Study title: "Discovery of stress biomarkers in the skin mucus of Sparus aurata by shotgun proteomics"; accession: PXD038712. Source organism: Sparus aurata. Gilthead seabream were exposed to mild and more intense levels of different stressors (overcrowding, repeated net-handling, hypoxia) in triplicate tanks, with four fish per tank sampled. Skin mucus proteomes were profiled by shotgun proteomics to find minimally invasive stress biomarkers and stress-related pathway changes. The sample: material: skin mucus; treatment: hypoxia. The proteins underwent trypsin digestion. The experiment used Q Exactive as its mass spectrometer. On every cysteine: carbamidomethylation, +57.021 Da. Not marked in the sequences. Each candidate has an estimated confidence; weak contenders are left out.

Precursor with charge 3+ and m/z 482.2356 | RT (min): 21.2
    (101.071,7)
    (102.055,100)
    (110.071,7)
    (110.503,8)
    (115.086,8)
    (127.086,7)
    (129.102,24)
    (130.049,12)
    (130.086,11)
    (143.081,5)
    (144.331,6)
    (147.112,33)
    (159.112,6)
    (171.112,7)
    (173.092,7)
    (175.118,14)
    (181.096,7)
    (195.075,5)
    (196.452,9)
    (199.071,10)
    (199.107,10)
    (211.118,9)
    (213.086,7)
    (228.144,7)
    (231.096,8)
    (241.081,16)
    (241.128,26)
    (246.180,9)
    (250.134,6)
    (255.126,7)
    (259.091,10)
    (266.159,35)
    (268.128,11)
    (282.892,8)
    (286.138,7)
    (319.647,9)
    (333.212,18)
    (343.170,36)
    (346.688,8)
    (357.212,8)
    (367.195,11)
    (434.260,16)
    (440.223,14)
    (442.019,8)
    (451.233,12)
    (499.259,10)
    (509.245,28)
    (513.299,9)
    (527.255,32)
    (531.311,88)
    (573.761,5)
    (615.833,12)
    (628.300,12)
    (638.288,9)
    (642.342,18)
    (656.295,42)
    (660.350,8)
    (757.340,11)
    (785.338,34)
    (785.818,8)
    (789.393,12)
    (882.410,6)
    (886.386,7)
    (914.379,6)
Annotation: {"y1 +K": 147.112, "y2 +V": 246.180, "y3 +S": 333.212, "y4 +T": 434.260, "y5 +P": 531.311, "y5²⁺": 266.159, "y6 +E": 660.350, "y7 +E": 789.393, "b2 +AR": 228.144, "b3 +D": 343.170, "b4 +P": 440.223, "b5 +S": 527.255, "b6 +E": 656.295, "b7 +E": 785.338, "b8 +E": 914.379, "y1-H2O": 129.102, "y1-NH3": 130.086, "y5-H2O": 513.299, "y6-H2O": 642.342, "b2-NH3": 211.118, "b5-H2O": 509.245, "b5-H2O²⁺": 255.126, "b6-H2O": 638.288, "b6-H2O²⁺": 319.647, "a5": 499.259, "a6": 628.300, "a7": 757.340, "a8": 886.386, "internal PT-CO": 171.112, "internal PT-H2O": 181.096, "internal PT": 199.107, "internal DP": 213.086, "internal EE-CO": 231.096, "internal EE-H2O": 241.081, "internal EE": 259.091, "internal PTS-H2O": 268.128, "internal PTS": 286.138, "imm(E)": 102.055}
Best match: ARDPSEEEPTSVK
Confidence: 99%
Modifications: none; Monoisotopic mass: 1443.6842 Da; Precursor neutral mass: 1443.685 Da; Order not fixed by the main ion series: A1-R2